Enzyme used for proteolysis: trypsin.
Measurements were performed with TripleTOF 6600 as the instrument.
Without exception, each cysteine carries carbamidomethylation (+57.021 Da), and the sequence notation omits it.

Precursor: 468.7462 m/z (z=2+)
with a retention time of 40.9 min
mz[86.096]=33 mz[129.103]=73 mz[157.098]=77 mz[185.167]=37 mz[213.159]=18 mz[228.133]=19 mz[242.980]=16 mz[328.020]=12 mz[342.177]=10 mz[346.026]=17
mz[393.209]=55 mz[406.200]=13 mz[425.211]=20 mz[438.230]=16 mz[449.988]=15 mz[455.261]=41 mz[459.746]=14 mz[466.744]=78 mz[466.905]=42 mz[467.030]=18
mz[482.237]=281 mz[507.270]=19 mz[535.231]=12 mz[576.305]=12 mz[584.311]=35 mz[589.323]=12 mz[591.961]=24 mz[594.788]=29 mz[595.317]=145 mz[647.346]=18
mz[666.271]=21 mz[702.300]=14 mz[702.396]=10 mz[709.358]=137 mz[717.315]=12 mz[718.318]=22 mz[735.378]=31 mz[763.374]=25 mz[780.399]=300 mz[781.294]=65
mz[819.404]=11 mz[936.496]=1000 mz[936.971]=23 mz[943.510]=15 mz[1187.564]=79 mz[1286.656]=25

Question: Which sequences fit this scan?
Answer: GVANIGYSR
P(correct): 0.99

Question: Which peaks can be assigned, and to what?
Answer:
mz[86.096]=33[imm L/I] mz[129.103]=73[a_2] mz[157.098]=77[b_2] mz[185.167]=37[?] mz[213.159]=18[?] mz[228.133]=19[b_3] mz[242.980]=16[?] mz[328.020]=12[?] mz[342.177]=10[b_4] mz[346.026]=17[?]
mz[393.209]=55[?] mz[406.200]=13[?] mz[425.211]=20[y_3] mz[438.230]=16[b_5-NH3] mz[449.988]=15[?] mz[455.261]=41[b_5] mz[459.746]=14[precursor-H2O^2+] mz[466.744]=78[?] mz[466.905]=42[?] mz[467.030]=18[?]
mz[482.237]=281[y_4] mz[507.270]=19[?] mz[535.231]=12[?] mz[576.305]=12[?] mz[584.311]=35[?] mz[589.323]=12[?] mz[591.961]=24[?] mz[594.788]=29[?] mz[595.317]=145[y_5] mz[647.346]=18[?]
mz[666.271]=21[?] mz[702.300]=14[?] mz[702.396]=10[?] mz[709.358]=137[y_6] mz[717.315]=12[?] mz[718.318]=22[?] mz[735.378]=31[?] mz[763.374]=25[y_7-NH3] mz[780.399]=300[y_7] mz[781.294]=65[?]
mz[819.404]=11[?] mz[936.496]=1000[?] mz[936.971]=23[?] mz[943.510]=15[?] mz[1187.564]=79[?] mz[1286.656]=25[?]

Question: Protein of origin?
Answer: YdgA family protein (IM720_01980, A0A1B3D229), residues 145 to 153 (not unique: other genes encoding it, 8).

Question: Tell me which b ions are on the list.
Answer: b2, b3, b4 and b5.